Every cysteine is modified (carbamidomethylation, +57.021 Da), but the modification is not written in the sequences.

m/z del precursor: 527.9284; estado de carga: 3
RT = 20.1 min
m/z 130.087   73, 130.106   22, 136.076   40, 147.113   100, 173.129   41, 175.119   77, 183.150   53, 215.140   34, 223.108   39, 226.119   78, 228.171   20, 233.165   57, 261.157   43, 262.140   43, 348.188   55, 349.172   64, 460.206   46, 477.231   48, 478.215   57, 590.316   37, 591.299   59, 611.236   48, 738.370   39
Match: VKKDDEEFIESN[Deamidated]K
P(correct): 0.95
PTMs: deamidation on N12
Elemental formula: C68H108N16O27
Error: +4.0 ppm
Bonds covered: 7 of 12
Protein: Ceruloplasmin (CP, F6PQ46)
Residues: 943-955
Protein's organism: Equus caballus
Neutral mass: 1580.763 Da
Residues whose order the peaks leave open: V1-K2, K3-E7
Marked peaks:
- 147.113: y1
- 130.087: y1-NH3
- 349.172: y3
- 591.299: y5
- 478.215: y4
- 460.206: y4-H2O
- 262.140: y2
- 738.370: y6
- 228.171: b2

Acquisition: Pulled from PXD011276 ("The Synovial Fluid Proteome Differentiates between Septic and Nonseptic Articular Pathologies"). Species sampled: Equus caballus. Recorded for this sample: material: synovial fluid; health: osteochondrosis; extract: ProteoMiner low-abundance protein enrichment, on-bead tryptic digest. Digestion protease: trypsin. Measurements were performed with Q Exactive as the instrument.